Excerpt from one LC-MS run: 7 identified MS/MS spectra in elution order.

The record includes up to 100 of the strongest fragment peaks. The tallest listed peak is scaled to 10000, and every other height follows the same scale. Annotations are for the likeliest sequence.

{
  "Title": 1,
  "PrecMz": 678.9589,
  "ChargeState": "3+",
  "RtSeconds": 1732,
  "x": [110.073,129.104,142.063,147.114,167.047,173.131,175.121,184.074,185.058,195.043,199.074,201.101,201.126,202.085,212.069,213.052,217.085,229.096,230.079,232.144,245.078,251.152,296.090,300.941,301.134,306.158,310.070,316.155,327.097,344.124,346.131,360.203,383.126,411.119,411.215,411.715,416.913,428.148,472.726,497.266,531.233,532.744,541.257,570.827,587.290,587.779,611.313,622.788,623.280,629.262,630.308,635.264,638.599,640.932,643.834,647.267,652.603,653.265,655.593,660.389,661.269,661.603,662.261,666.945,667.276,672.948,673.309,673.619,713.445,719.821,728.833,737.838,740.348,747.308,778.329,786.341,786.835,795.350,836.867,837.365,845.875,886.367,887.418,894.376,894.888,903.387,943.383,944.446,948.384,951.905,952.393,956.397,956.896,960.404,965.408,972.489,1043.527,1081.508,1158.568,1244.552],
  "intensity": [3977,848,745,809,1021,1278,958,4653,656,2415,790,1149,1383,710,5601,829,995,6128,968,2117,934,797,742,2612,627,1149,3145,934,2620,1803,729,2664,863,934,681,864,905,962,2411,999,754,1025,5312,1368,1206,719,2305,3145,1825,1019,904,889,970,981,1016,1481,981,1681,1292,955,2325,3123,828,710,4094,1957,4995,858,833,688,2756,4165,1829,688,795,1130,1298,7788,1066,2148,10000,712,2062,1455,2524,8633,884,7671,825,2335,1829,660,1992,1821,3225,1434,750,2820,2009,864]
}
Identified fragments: y1 +R at 175.121, y2 +G at 232.144, y3 +Q at 360.203, y4 +H at 497.266, y5 +N at 611.313, y5++ at 306.158, y6 +E at 740.348, y7 +F at 887.418, y8 +G at 944.446, y8++ at 472.726, y9 +H at 1081.508, y9++ at 541.257, y10++ +Y at 622.788, y11++ +T at 673.309, y12++ +E at 737.838, y13++ +D at 795.350, y14++ +T at 845.875, y15++ +D at 903.387, y16++ +N at 960.404, b2 +NN at 229.096, b3 +D at 344.124, y9-NH3++ at 532.744, y12-H2O++ at 728.833, y13-H2O++ at 786.341, y13-NH3++ at 786.835, y14-H2O++ at 836.867, y14-NH3++ at 837.365, y15-H2O++ at 894.376, y16-NH3++ at 951.905, b2-NH3 at 212.069, b3-NH3 at 327.097, b4-NH3 at 428.148, a2 at 201.101, precursor-NH3+++ at 672.948, DT-H2O internal at 199.074, ND-CO internal at 202.085, DT internal at 217.085, ND internal at 230.079, DE internal at 245.078, YH internal at 301.134, TDE internal at 346.131, imm. H at 110.073
Interpretation: NNDTDETYHGFENHQGR with an M+1 precursor (secure)
Share of listed intensity explained: 60% | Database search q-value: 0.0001 | Species: Leuconostoc gasicomitatum

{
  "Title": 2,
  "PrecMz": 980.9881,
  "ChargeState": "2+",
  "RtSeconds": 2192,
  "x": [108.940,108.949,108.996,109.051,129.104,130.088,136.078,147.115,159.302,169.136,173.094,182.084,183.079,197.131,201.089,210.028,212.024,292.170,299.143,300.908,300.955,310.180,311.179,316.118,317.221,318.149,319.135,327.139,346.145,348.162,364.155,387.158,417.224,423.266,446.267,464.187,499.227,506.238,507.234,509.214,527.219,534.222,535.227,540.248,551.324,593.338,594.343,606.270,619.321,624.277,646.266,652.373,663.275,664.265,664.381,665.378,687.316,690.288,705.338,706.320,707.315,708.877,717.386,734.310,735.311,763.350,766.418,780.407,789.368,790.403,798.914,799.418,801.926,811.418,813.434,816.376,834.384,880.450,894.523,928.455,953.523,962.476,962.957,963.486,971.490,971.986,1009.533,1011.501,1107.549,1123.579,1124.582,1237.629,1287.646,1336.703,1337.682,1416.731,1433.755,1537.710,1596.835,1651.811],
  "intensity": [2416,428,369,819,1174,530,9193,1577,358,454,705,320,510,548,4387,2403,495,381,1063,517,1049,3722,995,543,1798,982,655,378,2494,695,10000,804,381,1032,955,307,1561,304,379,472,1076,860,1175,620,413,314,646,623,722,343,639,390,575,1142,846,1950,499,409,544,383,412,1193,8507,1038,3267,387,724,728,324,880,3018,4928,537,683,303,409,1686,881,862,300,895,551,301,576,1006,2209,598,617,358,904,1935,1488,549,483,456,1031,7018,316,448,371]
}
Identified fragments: y1 +K at 147.115, y2 +Y at 310.180, y3 +I at 423.266, y4 +Q at 551.324, y5 +T at 652.373, y6 +N at 766.418, y7 +K at 894.523, y9 +ND at 1123.579, y10 +N at 1237.629, y10++ at 619.321, y11 +V at 1336.703, y12 +P at 1433.755, y12++ at 717.386, y13 +Y at 1596.835, y13++ at 798.914, y14++ +Y at 880.450, b2 +EA at 201.089, b3 +Y at 364.155, b4 +Y at 527.219, b5 +P at 624.277, b13 at 1537.710, y1-H2O at 129.104, y1-NH3 at 130.088, y2-H2O at 292.170, y12-NH3 at 1416.731, y13-NH3++ at 790.403, b2-H2O at 183.079, b3-H2O at 346.145, b4-H2O at 509.214, a2 at 173.094, a4 at 499.227, precursor-H2O++ at 971.490, PV-CO internal at 169.136, PV internal at 197.131, YY-CO internal at 299.143, YY internal at 327.139, PVNND internal at 540.248, imm. Y at 136.078, y13++ 13C at 799.418, precursor-H2O++ 13C at 971.986, y9 13C at 1124.582
Interpretation: EAYYPVNNDKNTQIYK with an M+1 precursor (secure)
Share of listed intensity explained: 64% | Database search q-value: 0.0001

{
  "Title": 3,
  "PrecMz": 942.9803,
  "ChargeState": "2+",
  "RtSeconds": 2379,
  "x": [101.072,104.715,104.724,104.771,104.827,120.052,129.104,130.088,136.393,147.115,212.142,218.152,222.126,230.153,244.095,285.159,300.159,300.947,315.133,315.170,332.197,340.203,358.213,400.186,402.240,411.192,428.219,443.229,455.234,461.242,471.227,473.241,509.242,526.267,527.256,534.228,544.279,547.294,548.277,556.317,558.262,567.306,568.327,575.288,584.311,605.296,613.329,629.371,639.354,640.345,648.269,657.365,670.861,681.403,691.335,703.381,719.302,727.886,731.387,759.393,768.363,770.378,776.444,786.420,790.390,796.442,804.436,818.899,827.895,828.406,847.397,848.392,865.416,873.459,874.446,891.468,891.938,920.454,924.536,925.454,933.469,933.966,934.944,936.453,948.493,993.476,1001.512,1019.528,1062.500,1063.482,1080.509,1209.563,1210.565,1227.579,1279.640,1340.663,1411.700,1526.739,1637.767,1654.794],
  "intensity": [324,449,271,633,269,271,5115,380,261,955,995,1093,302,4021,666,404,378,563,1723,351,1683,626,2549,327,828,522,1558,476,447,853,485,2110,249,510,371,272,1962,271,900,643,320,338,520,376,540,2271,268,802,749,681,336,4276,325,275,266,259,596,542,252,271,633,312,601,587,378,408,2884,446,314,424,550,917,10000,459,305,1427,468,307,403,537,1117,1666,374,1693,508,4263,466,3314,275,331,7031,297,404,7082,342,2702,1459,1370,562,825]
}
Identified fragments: y1 +K at 147.115, y2 +A at 218.152, y3 +N at 332.197, y4 +E at 461.242, y5 +S at 548.277, y6 +G at 605.296, y7 +Y at 768.363, y8 +P at 865.416, y9 +A at 936.453, y10 +G at 993.476, y11 +S at 1080.509, y12 +F at 1227.579, y13 +L at 1340.663, y14 +A at 1411.700, y15 +D at 1526.739, y16 +Q at 1654.794, y16++ at 827.895, b2 +TK at 230.153, b3 +Q at 358.213, b4 +D at 473.241, b5 +A at 544.279, b6 +L at 657.365, b7 +F at 804.436, b8 +S at 891.468, b9 +G at 948.493, b10 +A at 1019.528, b12 +PY at 1279.640, y1-H2O at 129.104, y1-NH3 at 130.088, y3-NH3 at 315.170, y4-H2O at 443.229, y8-H2O at 847.397, y8-NH3 at 848.392, y11-H2O at 1062.500, y11-NH3 at 1063.482, y12-H2O at 1209.563, y16-NH3 at 1637.767, y16-H2O++ at 818.899, b2-H2O at 212.142, b3-H2O at 340.203, b4-H2O at 455.234, b5-H2O at 526.267, b5-NH3 at 527.256, b6-H2O at 639.354, b7-H2O at 786.420, b8-H2O at 873.459, b8-NH3 at 874.446, b10-H2O at 1001.512, a6 at 629.371, a7 at 776.444, precursor-H2O++ at 933.469, precursor-NH3++ at 933.966, QD internal at 244.095, DAL internal at 300.159, QDA internal at 315.133, QDAL internal at 428.219, PYGSE internal at 534.228, PYGSEN internal at 648.269, imm. Q at 101.072, y12-H2O 13C at 1210.565
Interpretation: TKQDALFSGAPYGSENAK with an M+1 precursor (secure)
Share of listed intensity explained: 85% | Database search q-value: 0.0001 | Species: Leuconostoc gelidum

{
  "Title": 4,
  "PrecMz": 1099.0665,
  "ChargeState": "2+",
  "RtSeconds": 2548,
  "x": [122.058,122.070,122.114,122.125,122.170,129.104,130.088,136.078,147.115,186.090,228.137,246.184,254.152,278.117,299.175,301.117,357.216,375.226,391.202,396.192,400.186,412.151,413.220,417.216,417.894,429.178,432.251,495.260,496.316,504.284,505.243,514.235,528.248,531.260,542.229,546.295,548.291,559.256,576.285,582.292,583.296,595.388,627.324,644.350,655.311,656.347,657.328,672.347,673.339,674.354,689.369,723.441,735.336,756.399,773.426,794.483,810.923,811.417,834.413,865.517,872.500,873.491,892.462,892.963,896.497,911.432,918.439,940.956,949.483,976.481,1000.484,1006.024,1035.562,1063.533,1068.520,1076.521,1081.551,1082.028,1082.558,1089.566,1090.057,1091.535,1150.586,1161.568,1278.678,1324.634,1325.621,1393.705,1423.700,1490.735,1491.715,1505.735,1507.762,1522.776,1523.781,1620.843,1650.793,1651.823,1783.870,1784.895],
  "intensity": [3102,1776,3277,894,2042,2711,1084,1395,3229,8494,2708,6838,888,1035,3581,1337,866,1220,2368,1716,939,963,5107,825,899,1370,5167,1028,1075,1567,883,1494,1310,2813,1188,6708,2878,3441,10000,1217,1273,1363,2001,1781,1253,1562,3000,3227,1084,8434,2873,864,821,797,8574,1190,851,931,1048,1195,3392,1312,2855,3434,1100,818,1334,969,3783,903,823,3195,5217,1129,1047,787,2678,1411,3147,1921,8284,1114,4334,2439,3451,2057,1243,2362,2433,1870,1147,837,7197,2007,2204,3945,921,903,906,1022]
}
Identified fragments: y1 +K at 147.115, y2 +V at 246.184, y3 +E at 375.226, y4 +G at 432.251, y5 +N at 546.295, y6 +Q at 674.354, y7 +V at 773.426, y8 +V at 872.500, y9 +Y at 1035.562, y10 +D at 1150.586, y11 +K at 1278.678, y12 +D at 1393.705, y13 +N at 1507.762, y14 +I at 1620.843, y14++ at 810.923, y15++ +Y at 892.462, y16++ +N at 949.483, y17++ +L at 1006.024, b2 +AN at 186.090, b3 +L at 299.175, b4 +N at 413.220, b5 +Y at 576.285, b6 +I at 689.369, b8 +ND at 918.439, b10 +KD at 1161.568, b11 +Y at 1324.634, b12 +V at 1423.700, b13 +V at 1522.776, y1-H2O at 129.104, y1-NH3 at 130.088, y3-H2O at 357.216, y6-H2O at 656.347, y6-NH3 at 657.328, y7-NH3 at 756.399, y13-NH3 at 1490.735, y16-NH3++ at 940.956, b4-NH3 at 396.192, b5-NH3 at 559.256, b6-NH3 at 672.347, b13-NH3 at 1505.735, a5 at 548.291, precursor-H2O++ at 1089.566, precursor-NH3++ at 1090.057, NL internal at 228.137, NY internal at 278.117, NGE internal at 301.117, LNY internal at 391.202, NGEV internal at 400.186, QNGE internal at 429.178, LNYI internal at 504.284, NLNY internal at 505.243, imm. Y at 136.078, y15++ 13C at 892.963, b13 13C at 1523.781
Interpretation: ANLNYINDKDYVVQNGEVK with an M+1 precursor (secure)
Share of listed intensity explained: 74% | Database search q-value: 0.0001

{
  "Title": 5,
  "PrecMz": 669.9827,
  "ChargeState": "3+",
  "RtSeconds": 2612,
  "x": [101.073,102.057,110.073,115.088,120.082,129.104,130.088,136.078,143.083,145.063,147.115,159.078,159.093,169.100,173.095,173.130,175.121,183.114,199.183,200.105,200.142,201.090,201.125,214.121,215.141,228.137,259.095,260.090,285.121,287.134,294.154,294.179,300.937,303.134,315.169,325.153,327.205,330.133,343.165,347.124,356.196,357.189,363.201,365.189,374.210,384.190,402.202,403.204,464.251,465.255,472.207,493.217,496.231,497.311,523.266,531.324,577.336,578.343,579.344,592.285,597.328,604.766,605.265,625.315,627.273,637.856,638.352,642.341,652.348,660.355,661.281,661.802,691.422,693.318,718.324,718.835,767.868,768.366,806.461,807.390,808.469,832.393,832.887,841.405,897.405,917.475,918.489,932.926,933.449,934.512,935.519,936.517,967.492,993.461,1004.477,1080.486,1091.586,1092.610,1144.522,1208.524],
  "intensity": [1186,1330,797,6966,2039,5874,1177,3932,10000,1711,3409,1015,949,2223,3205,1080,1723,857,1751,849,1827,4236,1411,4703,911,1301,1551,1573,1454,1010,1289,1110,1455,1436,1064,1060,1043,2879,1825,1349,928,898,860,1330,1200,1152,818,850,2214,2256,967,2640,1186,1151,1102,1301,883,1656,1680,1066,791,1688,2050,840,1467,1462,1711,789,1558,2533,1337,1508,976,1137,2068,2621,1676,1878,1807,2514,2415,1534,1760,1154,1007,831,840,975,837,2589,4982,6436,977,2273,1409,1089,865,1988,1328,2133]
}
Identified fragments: y1 +K at 147.115, y2 +M(ox) at 294.154, y3 +A at 365.189, y4 +M at 496.231, y5 +M at 627.273, y10 at 1208.524, y10++ at 604.766, y12++ +NI at 718.324, y13++ +V at 767.868, y14++ +E at 832.393, b2 +AA at 143.083, b3 +A at 214.121, b4 +E at 343.165, b5 +E at 472.207, y1-H2O at 129.104, y1-NH3 at 130.088, y10-CH4SO at 1144.522, b4-H2O at 325.153, a2 at 115.088, a4 at 315.169, VNI internal at 327.205, AEE internal at 330.133, imm. E at 102.057, imm. H at 110.073, y10++ 13C at 605.265, y13++ 13C at 768.366, y14++ 13C at 832.887
Interpretation: AAAEEVNISEDHIMMAM(ox)K with an M+2 precursor (probable) or AAAEEVN(deam)ISEDHIMMAM(ox)K with an M+1 precursor (outside chance)
Share of listed intensity explained: 35% | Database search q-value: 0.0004

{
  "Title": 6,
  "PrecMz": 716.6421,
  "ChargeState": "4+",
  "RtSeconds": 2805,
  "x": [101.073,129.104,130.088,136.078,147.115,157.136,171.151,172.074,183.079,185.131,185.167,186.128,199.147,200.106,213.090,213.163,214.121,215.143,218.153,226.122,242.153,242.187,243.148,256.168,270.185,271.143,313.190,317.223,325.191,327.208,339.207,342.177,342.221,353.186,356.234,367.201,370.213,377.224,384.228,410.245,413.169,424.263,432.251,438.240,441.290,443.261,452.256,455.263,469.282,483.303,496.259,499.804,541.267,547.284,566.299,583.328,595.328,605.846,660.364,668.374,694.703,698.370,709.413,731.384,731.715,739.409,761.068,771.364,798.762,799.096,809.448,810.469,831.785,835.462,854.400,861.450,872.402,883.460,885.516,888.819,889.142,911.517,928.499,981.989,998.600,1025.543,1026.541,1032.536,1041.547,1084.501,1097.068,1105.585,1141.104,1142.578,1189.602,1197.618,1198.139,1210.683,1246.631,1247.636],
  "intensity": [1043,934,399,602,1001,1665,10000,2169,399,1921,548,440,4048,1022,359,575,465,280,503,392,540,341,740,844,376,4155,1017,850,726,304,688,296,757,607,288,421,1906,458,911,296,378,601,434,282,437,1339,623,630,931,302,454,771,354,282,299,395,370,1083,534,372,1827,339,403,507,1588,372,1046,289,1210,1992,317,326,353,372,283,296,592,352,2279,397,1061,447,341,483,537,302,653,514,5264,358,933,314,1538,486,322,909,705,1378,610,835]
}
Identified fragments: y1 +K at 147.115, y2 +A at 218.153, y3 +V at 317.223, y4 +D at 432.251, y5 +D at 547.284, y6 +L at 660.364, y8 +PK at 885.516, y8++ at 443.261, y9 +I at 998.600, y9++ at 499.804, y11 +PD at 1210.683, y11++ at 605.846, y15++ at 835.462, y17++ +AD at 928.499, y19++ +PE at 1041.547, y19+++ at 694.703, y20++ +Q at 1105.585, y21++ +A at 1141.104, y21+++ at 761.068, y22+++ +I at 798.762, y23+++ +V at 831.785, b2 +VV at 199.147, b3 +G at 256.168, b4 +N at 370.213, b5 +V at 469.282, y1-H2O at 129.104, y1-NH3 at 130.088, y19-H2O++ at 1032.536, y20-NH3++ at 1097.068, b4-NH3 at 353.186, b5-NH3 at 452.256, a2 at 171.151, a5 at 441.290, IA-CO internal at 157.136, GN internal at 172.074, IA internal at 185.131, VI-CO internal at 185.167, NV-CO internal at 186.128, AQ internal at 200.106, PD internal at 213.090, VI internal at 213.163, NV internal at 214.121, QP internal at 226.122, KL internal at 242.187, VGN internal at 271.143, IAQ internal at 313.190, NVI internal at 327.208, GNVI internal at 384.228, IAQP internal at 410.245, PEAD internal at 413.169, PEADK internal at 541.267, PKLDDV internal at 668.374, imm. Q at 101.073, y22+++ 13C at 799.096
Interpretation: VVGNVIAQPEADKETTPDIPKLDDVAK with an M+1 precursor (secure)
Share of listed intensity explained: 74% | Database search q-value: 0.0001 | Species: Leuconostoc gasicomitatum

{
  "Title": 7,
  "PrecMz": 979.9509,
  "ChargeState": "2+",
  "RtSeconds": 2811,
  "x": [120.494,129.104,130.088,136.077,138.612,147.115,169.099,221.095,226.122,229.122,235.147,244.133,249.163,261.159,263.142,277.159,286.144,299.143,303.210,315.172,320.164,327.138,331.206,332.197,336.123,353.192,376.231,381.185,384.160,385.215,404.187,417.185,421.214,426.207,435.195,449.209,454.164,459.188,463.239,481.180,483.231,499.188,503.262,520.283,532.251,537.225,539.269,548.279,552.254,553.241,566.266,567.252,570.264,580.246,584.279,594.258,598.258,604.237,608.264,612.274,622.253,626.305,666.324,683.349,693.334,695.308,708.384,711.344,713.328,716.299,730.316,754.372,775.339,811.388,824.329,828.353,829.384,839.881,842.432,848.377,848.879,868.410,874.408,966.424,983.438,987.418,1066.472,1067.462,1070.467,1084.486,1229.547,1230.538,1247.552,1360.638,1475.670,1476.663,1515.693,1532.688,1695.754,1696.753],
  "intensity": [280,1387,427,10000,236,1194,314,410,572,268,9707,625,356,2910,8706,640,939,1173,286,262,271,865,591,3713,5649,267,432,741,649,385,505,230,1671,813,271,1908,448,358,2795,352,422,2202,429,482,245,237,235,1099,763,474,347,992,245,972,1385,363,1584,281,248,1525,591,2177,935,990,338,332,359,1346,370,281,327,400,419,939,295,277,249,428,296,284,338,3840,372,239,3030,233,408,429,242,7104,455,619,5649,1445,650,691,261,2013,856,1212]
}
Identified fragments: y1 +K at 147.115, y2 +N at 261.159, y3 +A at 332.197, y4 +M at 463.239, y5 +Y at 626.305, y6 +Q at 754.372, y7 +G at 811.388, y8 +G at 868.410, y9 +D at 983.438, y10 +T at 1084.486, y11 +Y at 1247.552, y12 +L at 1360.638, y13 +D at 1475.670, y14 +G at 1532.688, y15 +Y at 1695.754, y15++ at 848.377, b2 +VY at 263.142, b3 +Y at 426.207, b4 +G at 483.231, b5 +D at 598.258, b6 +L at 711.344, b7 +Y at 874.408, y1-H2O at 129.104, y1-NH3 at 130.088, y2-NH3 at 244.133, y3-NH3 at 315.172, y10-H2O at 1066.472, y10-NH3 at 1067.462, y11-H2O at 1229.547, b5-H2O at 580.246, b6-H2O at 693.334, a2 at 235.147, a5 at 570.264, a6 at 683.349, YG internal at 221.095, DL internal at 229.122, LY-CO internal at 249.163, LY internal at 277.159, GDL internal at 286.144, YY-CO internal at 299.143, YY internal at 327.138, YGD internal at 336.123, YYG internal at 384.160, YGDL internal at 449.209, YYGD internal at 499.188, imm. Y at 136.077, y15++ 13C at 848.879, y13 13C at 1476.663, y15 13C at 1696.753
Interpretation: VYYGDLYTDGGQYMANK with an M+1 precursor (secure)
Share of listed intensity explained: 80% | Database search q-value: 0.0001 | Species: Leuconostoc gelidum

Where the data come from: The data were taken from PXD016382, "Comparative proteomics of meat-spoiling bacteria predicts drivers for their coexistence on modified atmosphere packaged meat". Conditions of this sample: material: bacterial cells; medium: meat simulation medium; time: exponential growth phase. Digestion of the proteins employed trypsin. Setup: Q Exactive HF-X, HCD.